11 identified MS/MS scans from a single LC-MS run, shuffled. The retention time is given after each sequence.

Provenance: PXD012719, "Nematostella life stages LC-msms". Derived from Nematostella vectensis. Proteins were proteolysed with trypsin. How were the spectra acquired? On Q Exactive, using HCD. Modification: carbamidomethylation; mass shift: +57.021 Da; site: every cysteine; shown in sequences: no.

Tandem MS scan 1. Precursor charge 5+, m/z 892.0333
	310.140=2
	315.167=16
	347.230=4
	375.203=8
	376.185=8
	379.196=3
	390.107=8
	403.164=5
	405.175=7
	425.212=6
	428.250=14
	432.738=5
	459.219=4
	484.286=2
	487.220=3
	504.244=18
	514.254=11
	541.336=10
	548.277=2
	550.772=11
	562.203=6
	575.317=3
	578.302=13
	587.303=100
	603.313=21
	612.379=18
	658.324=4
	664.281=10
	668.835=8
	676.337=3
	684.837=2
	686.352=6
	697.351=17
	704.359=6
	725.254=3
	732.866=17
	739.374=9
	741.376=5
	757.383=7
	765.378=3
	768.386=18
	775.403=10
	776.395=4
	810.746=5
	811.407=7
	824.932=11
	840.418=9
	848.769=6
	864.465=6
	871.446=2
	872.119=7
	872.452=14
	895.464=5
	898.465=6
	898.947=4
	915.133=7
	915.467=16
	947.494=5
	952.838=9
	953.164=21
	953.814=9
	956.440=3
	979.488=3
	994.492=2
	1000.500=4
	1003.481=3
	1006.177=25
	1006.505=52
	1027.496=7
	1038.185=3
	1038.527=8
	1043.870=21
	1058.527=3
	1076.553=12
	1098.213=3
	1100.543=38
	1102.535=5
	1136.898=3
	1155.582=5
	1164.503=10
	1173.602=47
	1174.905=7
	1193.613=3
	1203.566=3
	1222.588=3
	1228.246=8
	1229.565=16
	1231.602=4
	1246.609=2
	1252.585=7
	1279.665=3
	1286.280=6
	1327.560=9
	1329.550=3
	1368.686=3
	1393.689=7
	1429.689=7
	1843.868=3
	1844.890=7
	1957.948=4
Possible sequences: {"VQFEVTACDNYLCLEALSLRDYFLAAGYPPDHDKHTVK": 0.99}
Fragment ions:
| m/z | ion |
|---|---|
| 310.140 | internal PPD |
| 347.230 | y3 |
| 375.203 | b3 |
| 376.185 | internal FEV |
| 390.107 | internal CDN |
| 403.164 | internal CLE |
| 405.175 | internal QFE |
| 432.738 | y7²⁺ |
| 484.286 | y4 |
| 487.220 | b4-NH3 |
| 504.244 | b4 |
| 575.317 | a5 |
| 578.302 | y10-H2O²⁺ |
| 587.303 | y10²⁺ |
| 603.313 | b5 |
| 612.379 | y5 |
| 668.835 | y11²⁺ |
| 686.352 | b6-H2O |
| 697.351 | y12²⁺ |
| 704.359 | b6 |
| 732.866 | y13²⁺ |
| 757.383 | b7-H2O |
| 768.386 | y14²⁺ |
| 775.403 | b7 |
| 810.746 | y21³⁺ |
| 824.932 | y15²⁺ |
| 864.465 | y7 |
| 872.119 | y23³⁺ |
| 872.452 | y23³⁺+i |
| 898.465 | y16²⁺ |
| 915.133 | y24³⁺ |
| 915.467 | y24³⁺+i |
| 952.838 | y25³⁺ |
| 953.164 | y25³⁺+i |
| 979.488 | y8 |
| 1006.177 | y26³⁺ |
| 1006.505 | y26³⁺+i |
| 1043.870 | y27³⁺ |
| 1058.527 | y9-H2O |
| 1076.553 | y9 |
| 1098.213 | y28³⁺ |
| 1155.582 | y10-H2O |
| 1164.503 | b10 |
| 1173.602 | y10 |
| 1327.560 | b11 |
| 1393.689 | y12 |
Retention time: 129.0 min

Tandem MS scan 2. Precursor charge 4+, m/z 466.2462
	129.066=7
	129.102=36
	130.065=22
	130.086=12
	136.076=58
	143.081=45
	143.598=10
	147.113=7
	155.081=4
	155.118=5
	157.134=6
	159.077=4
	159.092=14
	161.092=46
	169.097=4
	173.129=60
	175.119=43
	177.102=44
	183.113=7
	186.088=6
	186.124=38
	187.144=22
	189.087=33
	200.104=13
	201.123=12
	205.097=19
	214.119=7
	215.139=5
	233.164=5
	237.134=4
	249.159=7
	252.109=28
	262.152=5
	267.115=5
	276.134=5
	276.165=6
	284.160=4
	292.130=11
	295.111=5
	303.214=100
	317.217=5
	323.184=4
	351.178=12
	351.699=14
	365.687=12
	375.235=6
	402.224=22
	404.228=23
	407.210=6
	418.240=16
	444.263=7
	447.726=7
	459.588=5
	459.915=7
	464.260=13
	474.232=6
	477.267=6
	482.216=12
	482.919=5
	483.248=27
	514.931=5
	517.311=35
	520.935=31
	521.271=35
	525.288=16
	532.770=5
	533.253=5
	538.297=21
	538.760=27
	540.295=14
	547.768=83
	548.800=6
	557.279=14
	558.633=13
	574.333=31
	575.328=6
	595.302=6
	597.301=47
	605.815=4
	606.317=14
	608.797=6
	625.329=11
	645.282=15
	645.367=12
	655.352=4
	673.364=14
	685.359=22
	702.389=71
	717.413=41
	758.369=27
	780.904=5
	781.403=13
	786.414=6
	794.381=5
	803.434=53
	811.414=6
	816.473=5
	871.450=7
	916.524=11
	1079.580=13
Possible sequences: {"STIGGHVMYLTGQVDKR": 0.99}
Fragment ions:
| m/z | ion |
|---|---|
| 136.076 | Imm-Y |
| 143.598 | y2-NH3²⁺ |
| 159.077 | internal TG |
| 161.092 | a2 |
| 175.119 | y1 |
| 186.088 | internal GQ |
| 187.144 | internal TI-CO |
| 189.087 | b2 |
| 215.139 | internal TI |
| 237.134 | internal HV |
| 252.109 | internal GGH |
| 267.115 | internal MY-CO |
| 284.160 | b3-H2O |
| 295.111 | internal MY |
| 303.214 | y2 |
| 323.184 | y5²⁺ |
| 351.178 | internal GGHV |
| 351.699 | y6²⁺ |
| 402.224 | y7²⁺ |
| 418.240 | y3 |
| 482.919 | y12³⁺ |
| 517.311 | y4 |
| 520.935 | y14³⁺ |
| 521.271 | b10-H2O²⁺ |
| 540.295 | y9²⁺ |
| 558.633 | y15³⁺ |
| 597.301 | y10-NH3²⁺ |
| 605.815 | y10²⁺ |
| 645.367 | y5 |
| 655.352 | y11²⁺ |
| 685.359 | y6-NH3 |
| 702.389 | y6 |
| 780.904 | y14²⁺ |
| 786.414 | y7-NH3 |
| 803.434 | y7 |
| 916.524 | y8 |
| 1079.580 | y9 |
Retention time: 62.7 min

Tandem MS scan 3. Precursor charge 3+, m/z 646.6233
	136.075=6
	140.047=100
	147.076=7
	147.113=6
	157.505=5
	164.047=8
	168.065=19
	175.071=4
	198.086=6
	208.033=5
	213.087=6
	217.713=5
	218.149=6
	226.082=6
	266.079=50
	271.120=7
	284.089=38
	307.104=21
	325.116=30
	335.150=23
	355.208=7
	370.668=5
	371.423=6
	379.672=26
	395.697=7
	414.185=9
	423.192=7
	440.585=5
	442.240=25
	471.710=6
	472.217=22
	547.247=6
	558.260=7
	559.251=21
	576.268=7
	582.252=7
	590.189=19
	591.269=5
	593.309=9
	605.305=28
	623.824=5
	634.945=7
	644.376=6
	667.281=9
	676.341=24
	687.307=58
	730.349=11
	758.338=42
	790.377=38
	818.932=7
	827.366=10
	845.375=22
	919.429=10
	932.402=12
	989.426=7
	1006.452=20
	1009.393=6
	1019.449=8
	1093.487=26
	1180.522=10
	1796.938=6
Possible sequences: {"REGESQASSSENAYSHAK": 0.99}
Fragment ions:
| m/z | ion |
|---|---|
| 136.075 | Imm-Y |
| 147.076 | internal SS-CO |
| 147.113 | y1 |
| 175.071 | internal SS |
| 218.149 | y2 |
| 271.120 | b5-H2O²⁺ |
| 335.150 | b6-H2O²⁺ |
| 355.208 | y3 |
| 370.668 | b7-H2O²⁺ |
| 379.672 | b7²⁺ |
| 395.697 | y7²⁺ |
| 414.185 | b8-H2O²⁺ |
| 423.192 | b8²⁺ |
| 442.240 | y4 |
| 472.217 | b4 |
| 547.247 | y10²⁺ |
| 559.251 | b5 |
| 582.252 | y11-NH3²⁺ |
| 605.305 | y5 |
| 667.281 | b13²⁺ |
| 676.341 | y6 |
| 687.307 | b6 |
| 730.349 | a7 |
| 758.338 | b7 |
| 790.377 | y7 |
| 827.366 | b8-H2O |
| 845.375 | b8 |
| 919.429 | y8 |
| 932.402 | b9 |
| 989.426 | y9-NH3 |
| 1006.452 | y9 |
| 1019.449 | b10 |
| 1093.487 | y10 |
| 1180.522 | y11 |
Retention time: 44.7 min

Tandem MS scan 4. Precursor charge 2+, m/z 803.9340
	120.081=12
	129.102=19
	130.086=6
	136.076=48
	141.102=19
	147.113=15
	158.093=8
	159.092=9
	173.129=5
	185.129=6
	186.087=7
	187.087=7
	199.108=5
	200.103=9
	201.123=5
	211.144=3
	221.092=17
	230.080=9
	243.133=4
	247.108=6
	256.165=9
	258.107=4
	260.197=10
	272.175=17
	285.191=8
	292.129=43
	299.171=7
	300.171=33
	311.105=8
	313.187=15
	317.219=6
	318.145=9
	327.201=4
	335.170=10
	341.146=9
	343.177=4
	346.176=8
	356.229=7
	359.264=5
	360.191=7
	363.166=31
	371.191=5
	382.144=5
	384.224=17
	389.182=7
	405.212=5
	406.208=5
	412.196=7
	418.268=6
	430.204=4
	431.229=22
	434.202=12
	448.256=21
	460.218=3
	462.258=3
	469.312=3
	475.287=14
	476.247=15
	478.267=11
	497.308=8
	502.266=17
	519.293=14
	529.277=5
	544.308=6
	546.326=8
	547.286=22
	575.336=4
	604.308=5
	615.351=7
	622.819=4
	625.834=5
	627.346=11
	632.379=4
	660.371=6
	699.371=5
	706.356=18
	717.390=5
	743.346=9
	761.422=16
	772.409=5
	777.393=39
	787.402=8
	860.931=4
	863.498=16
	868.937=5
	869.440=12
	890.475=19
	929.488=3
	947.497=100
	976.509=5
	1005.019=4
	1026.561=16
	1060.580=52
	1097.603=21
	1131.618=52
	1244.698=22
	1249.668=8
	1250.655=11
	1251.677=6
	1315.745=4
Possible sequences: {"YGAALALGIACAGTGLK": 0.99}
Fragment ions:
| m/z | ion |
|---|---|
| 129.102 | y1-H2O |
| 130.086 | y1-NH3 |
| 136.076 | Imm-Y |
| 147.113 | y1 |
| 185.129 | internal AL |
| 200.103 | internal GAA |
| 221.092 | b2 |
| 256.165 | internal AAL |
| 260.197 | y2 |
| 292.129 | b3 |
| 313.187 | internal GAAL |
| 317.219 | y3 |
| 327.201 | internal AALA |
| 335.170 | a4 |
| 363.166 | b4 |
| 418.268 | y4 |
| 448.256 | a5 |
| 475.287 | y5 |
| 476.247 | b5 |
| 519.293 | a6 |
| 529.277 | b6-H2O |
| 546.326 | y6 |
| 547.286 | b6 |
| 632.379 | a7 |
| 660.371 | b7 |
| 706.356 | y7 |
| 717.390 | b8 |
| 777.393 | y8 |
| 890.475 | y9 |
| 929.488 | y10-H2O |
| 947.497 | y10 |
| 1060.580 | y11 |
| 1131.618 | y12 |
| 1244.698 | y13 |
| 1315.745 | y14 |
Retention time: 101.0 min

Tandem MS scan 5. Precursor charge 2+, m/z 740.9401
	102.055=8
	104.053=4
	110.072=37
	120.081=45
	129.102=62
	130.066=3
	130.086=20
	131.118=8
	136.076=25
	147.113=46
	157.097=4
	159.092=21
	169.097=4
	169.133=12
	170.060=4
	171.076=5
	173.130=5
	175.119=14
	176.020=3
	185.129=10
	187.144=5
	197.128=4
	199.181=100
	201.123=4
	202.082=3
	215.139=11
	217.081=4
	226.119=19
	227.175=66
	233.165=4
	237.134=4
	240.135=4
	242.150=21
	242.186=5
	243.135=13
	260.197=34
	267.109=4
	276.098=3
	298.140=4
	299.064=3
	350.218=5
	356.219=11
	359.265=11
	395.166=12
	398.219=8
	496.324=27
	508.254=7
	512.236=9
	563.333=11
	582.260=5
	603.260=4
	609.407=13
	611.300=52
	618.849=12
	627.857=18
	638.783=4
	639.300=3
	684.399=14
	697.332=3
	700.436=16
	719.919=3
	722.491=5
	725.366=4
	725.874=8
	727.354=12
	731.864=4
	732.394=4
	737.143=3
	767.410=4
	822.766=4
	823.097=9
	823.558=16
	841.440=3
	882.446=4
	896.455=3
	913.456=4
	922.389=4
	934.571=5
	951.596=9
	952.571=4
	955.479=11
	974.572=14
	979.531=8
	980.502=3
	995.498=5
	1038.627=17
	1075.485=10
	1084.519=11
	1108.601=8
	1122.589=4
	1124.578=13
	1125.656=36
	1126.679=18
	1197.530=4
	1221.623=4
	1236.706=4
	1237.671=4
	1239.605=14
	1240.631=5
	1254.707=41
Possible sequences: {"ILESSQTLLHVLK": 0.99}
Fragment ions:
| m/z | ion |
|---|---|
| 102.055 | Imm-E |
| 110.072 | Imm-H |
| 129.102 | y1-H2O |
| 130.086 | y1-NH3 |
| 147.113 | y1 |
| 187.144 | internal TL-CO |
| 197.128 | internal TL-H2O |
| 199.181 | a2 |
| 215.139 | internal TL |
| 217.081 | internal ES |
| 227.175 | b2 |
| 237.134 | internal HV |
| 242.186 | y2-H2O |
| 243.135 | internal LE |
| 260.197 | y2 |
| 350.218 | internal LHV |
| 356.219 | b3 |
| 359.265 | y3 |
| 496.324 | y4 |
| 563.333 | y10²⁺ |
| 609.407 | y5 |
| 618.849 | y11-H2O²⁺ |
| 627.857 | y11²⁺ |
| 684.399 | y12²⁺ |
| 722.491 | y6 |
| 934.571 | y8-NH3 |
| 951.596 | y8 |
| 1038.627 | y9 |
| 1125.656 | y10 |
| 1236.706 | y11-H2O |
| 1237.671 | y11-NH3 |
| 1254.707 | y11 |
Retention time: 84.4 min

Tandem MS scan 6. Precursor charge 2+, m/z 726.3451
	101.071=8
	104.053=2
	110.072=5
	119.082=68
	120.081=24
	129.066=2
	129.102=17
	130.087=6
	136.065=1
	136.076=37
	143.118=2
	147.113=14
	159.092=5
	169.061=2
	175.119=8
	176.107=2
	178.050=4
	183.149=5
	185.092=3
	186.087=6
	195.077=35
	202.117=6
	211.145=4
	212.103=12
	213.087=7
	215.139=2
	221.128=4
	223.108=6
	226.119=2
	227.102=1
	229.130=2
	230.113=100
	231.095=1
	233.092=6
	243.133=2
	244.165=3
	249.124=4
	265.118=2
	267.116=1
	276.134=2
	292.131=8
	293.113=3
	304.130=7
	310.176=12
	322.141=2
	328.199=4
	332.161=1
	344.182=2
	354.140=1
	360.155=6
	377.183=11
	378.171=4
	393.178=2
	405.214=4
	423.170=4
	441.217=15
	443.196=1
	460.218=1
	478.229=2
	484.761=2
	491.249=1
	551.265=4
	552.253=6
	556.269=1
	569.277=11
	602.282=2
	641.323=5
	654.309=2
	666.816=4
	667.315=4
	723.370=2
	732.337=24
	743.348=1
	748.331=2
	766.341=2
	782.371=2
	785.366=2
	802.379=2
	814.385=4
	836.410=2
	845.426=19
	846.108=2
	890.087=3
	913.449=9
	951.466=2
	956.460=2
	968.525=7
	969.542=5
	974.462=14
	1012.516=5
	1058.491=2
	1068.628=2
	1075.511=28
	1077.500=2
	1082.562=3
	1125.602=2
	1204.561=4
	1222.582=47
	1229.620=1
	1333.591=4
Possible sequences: {"TQFTELYQMYK": 0.99}
Fragment ions:
| m/z | ion |
|---|---|
| 101.071 | Imm-Q |
| 104.053 | Imm-M |
| 120.081 | Imm-F |
| 129.102 | y1-H2O |
| 130.087 | y1-NH3 |
| 136.076 | Imm-Y |
| 147.113 | y1 |
| 202.117 | a2 |
| 212.103 | b2-H2O |
| 213.087 | b2-NH3 |
| 215.139 | internal EL-CO |
| 221.128 | internal FT-CO |
| 230.113 | b2 |
| 231.095 | internal TE |
| 243.133 | internal EL |
| 249.124 | internal FT |
| 276.134 | internal QF |
| 292.131 | internal YQ |
| 310.176 | y2 |
| 344.182 | internal TEL |
| 360.155 | b3-NH3 |
| 377.183 | b3 |
| 405.214 | internal LYQ |
| 423.170 | internal YQM |
| 441.217 | y3 |
| 460.218 | b4-H2O |
| 478.229 | b4 |
| 491.249 | internal FTEL |
| 551.265 | y4-H2O |
| 552.253 | y4-NH3 |
| 569.277 | y4 |
| 666.816 | y10-H2O²⁺ |
| 667.315 | y10-NH3²⁺ |
| 732.337 | y5 |
| 845.426 | y6 |
| 956.460 | y7-H2O |
| 974.462 | y7 |
| 1058.491 | y8-NH3 |
| 1075.511 | y8 |
| 1204.561 | y9-H2O |
| 1222.582 | y9 |
Retention time: 95.4 min

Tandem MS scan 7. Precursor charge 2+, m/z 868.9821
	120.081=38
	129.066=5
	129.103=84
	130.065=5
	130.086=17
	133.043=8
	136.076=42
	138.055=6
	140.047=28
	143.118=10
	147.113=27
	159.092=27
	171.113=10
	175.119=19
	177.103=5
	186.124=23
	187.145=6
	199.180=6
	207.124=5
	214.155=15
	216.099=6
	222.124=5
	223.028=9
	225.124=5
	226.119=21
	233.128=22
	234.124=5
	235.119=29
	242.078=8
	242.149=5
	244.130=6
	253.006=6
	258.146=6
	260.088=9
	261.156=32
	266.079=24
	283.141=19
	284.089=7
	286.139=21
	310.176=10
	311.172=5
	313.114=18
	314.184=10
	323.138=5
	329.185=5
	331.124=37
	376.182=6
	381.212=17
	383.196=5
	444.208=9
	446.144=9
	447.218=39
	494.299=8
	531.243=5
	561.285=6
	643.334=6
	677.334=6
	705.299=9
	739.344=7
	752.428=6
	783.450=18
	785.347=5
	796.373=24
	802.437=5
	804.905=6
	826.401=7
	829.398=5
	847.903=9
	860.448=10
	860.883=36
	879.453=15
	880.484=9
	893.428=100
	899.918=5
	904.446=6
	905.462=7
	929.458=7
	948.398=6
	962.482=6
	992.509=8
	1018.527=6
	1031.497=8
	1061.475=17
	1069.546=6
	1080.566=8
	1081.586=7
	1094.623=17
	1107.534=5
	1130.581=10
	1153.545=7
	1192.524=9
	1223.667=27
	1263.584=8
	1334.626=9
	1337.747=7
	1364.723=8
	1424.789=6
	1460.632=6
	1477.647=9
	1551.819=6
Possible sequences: {"GKQSLETICLLLAYK": 0.99}
Fragment ions:
| m/z | ion |
|---|---|
| 129.103 | y1-H2O |
| 130.086 | y1-NH3 |
| 133.043 | Imm-C(cam) |
| 136.076 | Imm-Y |
| 147.113 | y1 |
| 186.124 | b2 |
| 310.176 | y2 |
| 314.184 | b3 |
| 381.212 | y3 |
| 494.299 | y4 |
| 643.334 | b6 |
| 880.484 | y7 |
| 1094.623 | y9 |
| 1130.581 | b10 |
| 1223.667 | y10 |
| 1551.819 | y13 |
Retention time: 106.0 min

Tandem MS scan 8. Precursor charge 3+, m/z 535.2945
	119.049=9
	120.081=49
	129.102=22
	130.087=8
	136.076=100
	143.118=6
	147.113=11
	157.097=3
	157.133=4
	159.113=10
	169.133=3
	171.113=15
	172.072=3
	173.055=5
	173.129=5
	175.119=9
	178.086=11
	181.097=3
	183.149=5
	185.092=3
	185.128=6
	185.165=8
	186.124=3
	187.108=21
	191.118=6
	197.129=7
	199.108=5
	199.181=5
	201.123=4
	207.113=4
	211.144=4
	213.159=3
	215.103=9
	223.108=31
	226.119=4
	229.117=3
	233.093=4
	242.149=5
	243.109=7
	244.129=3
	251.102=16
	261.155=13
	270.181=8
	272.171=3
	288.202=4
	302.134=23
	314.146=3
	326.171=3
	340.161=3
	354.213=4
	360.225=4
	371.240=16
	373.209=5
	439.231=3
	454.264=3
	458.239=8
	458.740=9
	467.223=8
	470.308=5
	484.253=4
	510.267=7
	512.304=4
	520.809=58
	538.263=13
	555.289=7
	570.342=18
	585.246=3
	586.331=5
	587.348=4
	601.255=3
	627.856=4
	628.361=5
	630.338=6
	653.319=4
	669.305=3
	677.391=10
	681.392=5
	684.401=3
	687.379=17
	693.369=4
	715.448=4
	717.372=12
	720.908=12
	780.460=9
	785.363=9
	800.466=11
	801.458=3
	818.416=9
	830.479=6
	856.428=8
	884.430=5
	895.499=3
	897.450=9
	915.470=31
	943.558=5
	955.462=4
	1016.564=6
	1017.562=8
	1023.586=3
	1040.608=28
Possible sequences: {"YSVDVPLDKQVVNK": 0.99}
Fragment ions:
| m/z | ion |
|---|---|
| 129.102 | y1-H2O |
| 130.087 | y1-NH3 |
| 136.076 | Imm-Y |
| 147.113 | y1 |
| 223.108 | a2 |
| 233.093 | b2-H2O |
| 244.129 | y2-NH3 |
| 251.102 | b2 |
| 261.155 | y2 |
| 302.134 | internal SVD |
| 326.171 | internal PLD |
| 360.225 | y3 |
| 454.264 | internal PLDK |
| 520.809 | y9²⁺ |
| 570.342 | y10²⁺ |
| 587.348 | y5 |
| 627.856 | y11²⁺ |
| 628.361 | y11²⁺+i |
| 677.391 | y12²⁺ |
| 681.392 | internal PLDKQV |
| 715.448 | y6 |
| 720.908 | y13²⁺ |
| 830.479 | y7 |
| 943.558 | y8 |
| 1023.586 | y9-NH3 |
| 1040.608 | y9 |
Probable second peptide in the scan: GVIITSNIPR, charge 2, m/z 535.32; its peaks: b2 157.097, y1 175.119, b3 270.181, y2 272.171, y5 586.331, y6 687.379, y7 800.466
Retention time: 68.2 min

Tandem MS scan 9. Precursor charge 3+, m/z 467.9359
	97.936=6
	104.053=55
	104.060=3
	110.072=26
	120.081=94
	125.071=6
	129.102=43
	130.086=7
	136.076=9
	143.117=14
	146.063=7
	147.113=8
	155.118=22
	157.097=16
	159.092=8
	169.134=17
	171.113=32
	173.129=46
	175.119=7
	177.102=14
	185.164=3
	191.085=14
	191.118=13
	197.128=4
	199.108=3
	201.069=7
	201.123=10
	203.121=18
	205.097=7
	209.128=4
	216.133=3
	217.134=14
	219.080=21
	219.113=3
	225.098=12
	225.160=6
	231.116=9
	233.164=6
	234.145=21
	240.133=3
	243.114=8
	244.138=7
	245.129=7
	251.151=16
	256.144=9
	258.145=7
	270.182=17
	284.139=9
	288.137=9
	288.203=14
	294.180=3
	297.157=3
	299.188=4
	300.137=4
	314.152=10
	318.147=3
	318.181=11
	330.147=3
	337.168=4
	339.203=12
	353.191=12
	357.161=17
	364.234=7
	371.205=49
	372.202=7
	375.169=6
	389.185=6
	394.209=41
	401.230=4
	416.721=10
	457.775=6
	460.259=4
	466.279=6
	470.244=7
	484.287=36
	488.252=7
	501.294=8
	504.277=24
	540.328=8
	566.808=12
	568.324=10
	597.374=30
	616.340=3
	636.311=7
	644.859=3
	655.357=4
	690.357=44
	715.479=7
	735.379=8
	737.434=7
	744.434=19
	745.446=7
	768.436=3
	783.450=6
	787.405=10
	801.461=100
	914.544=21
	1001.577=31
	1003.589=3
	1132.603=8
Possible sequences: {"LGVMSIGFLLHSK": 0.99}
Fragment ions:
| m/z | ion |
|---|---|
| 104.053 | Imm-M |
| 110.072 | Imm-H |
| 120.081 | Imm-F |
| 129.102 | y1-H2O |
| 130.086 | y1-NH3 |
| 143.117 | a2 |
| 147.113 | y1 |
| 157.097 | internal GV |
| 171.113 | b2 |
| 173.129 | internal SI-CO |
| 177.102 | y3-H2O²⁺ |
| 191.085 | internal MS-CO |
| 201.069 | internal MS-H2O |
| 201.123 | internal SI |
| 203.121 | internal VM-CO |
| 205.097 | internal GF |
| 216.133 | y2-H2O |
| 219.080 | internal MS |
| 225.098 | internal HS |
| 231.116 | internal VM |
| 234.145 | y2 |
| 240.133 | internal SIG-H2O |
| 251.151 | internal LH |
| 258.145 | internal SIG |
| 270.182 | b3 |
| 288.137 | internal GVM |
| 299.188 | y5²⁺ |
| 300.137 | internal VMS-H2O |
| 318.147 | internal VMS |
| 318.181 | internal IGF |
| 353.191 | y3-H2O |
| 364.234 | internal LLH |
| 371.205 | y3 |
| 375.169 | internal GVMS |
| 389.185 | internal MSIG |
| 401.230 | y7²⁺ |
| 457.775 | y8²⁺ |
| 460.259 | a5 |
| 466.279 | y4-H2O |
| 470.244 | b5-H2O |
| 484.287 | y4 |
| 488.252 | b5 |
| 501.294 | y9²⁺ |
| 566.808 | y10²⁺ |
| 597.374 | y5 |
| 616.340 | y11²⁺ |
| 644.859 | y12²⁺ |
| 744.434 | y6 |
| 783.450 | y7-H2O |
| 787.405 | b8-H2O |
| 801.461 | y7 |
| 914.544 | y8 |
| 1001.577 | y9 |
| 1132.603 | y10 |
Retention time: 106.6 min

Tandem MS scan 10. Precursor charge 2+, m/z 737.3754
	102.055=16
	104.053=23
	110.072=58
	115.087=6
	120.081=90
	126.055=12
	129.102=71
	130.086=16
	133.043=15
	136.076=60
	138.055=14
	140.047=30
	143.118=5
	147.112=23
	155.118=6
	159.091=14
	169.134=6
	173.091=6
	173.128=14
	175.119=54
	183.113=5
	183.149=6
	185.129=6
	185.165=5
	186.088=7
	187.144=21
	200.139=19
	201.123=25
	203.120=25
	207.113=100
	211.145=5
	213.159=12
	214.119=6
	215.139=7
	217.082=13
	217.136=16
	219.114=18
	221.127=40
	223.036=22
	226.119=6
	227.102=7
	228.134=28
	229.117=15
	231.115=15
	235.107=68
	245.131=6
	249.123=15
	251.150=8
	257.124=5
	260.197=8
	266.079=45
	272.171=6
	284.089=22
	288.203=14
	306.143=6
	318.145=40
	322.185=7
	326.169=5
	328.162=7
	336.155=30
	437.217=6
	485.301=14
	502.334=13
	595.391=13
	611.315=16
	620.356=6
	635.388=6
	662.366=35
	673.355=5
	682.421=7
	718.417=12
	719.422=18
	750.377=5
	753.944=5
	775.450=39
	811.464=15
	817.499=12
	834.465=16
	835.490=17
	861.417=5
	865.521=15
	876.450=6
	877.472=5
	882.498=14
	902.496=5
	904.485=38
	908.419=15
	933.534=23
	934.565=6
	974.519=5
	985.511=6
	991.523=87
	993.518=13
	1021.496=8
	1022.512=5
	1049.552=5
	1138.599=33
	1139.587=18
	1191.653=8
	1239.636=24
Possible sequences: {"SFTFSELCTLIR": 0.99}
Fragment ions:
| m/z | ion |
|---|---|
| 102.055 | Imm-E |
| 120.081 | Imm-F |
| 133.043 | Imm-C(cam) |
| 175.119 | y1 |
| 207.113 | a2 |
| 235.107 | b2 |
| 288.203 | y2 |
| 318.145 | b3-H2O |
| 336.155 | b3 |
| 502.334 | y4 |
| 611.315 | y10-H2O²⁺ |
| 662.366 | y5 |
| 775.450 | y6 |
| 904.485 | y7 |
| 991.523 | y8 |
| 1138.599 | y9 |
| 1239.636 | y10 |
Retention time: 124.1 min

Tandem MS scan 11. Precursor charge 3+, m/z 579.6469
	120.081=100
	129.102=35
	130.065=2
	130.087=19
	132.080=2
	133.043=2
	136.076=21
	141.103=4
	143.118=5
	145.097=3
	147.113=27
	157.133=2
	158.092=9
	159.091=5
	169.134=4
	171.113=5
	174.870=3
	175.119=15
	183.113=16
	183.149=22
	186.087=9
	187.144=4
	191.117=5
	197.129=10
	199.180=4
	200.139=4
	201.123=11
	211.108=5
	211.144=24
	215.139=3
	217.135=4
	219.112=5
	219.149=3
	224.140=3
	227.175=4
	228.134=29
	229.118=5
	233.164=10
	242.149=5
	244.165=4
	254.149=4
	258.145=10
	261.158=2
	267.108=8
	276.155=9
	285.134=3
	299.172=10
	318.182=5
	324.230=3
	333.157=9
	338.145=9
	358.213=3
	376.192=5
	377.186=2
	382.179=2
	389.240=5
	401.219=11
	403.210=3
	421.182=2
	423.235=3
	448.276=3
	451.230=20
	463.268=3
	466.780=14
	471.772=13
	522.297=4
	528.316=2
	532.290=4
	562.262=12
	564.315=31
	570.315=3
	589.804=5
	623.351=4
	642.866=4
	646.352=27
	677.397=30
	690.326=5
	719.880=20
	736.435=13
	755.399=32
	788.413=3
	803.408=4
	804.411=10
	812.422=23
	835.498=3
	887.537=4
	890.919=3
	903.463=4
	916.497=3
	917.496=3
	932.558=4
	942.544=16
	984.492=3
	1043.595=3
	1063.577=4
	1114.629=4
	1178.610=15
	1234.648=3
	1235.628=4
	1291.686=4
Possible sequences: {"INAFIDEFREILEK": 0.99}
Fragment ions:
| m/z | ion |
|---|---|
| 120.081 | Imm-F |
| 129.102 | y1-H2O |
| 130.087 | y1-NH3 |
| 147.113 | y1 |
| 200.139 | a2 |
| 211.108 | b2-NH3 |
| 228.134 | b2 |
| 258.145 | y2-H2O |
| 276.155 | y2 |
| 299.172 | b3 |
| 333.157 | internal NAF |
| 389.240 | y3 |
| 532.290 | y8²⁺ |
| 562.262 | internal EFRE |
| 589.804 | y9²⁺ |
| 646.352 | y10²⁺ |
| 719.880 | y11²⁺ |
| 755.399 | y12²⁺ |
| 812.422 | y13²⁺ |
| 917.496 | y7-NH3 |
| 1063.577 | y8 |
| 1178.610 | y9 |
| 1291.686 | y10 |
Retention time: 127.6 min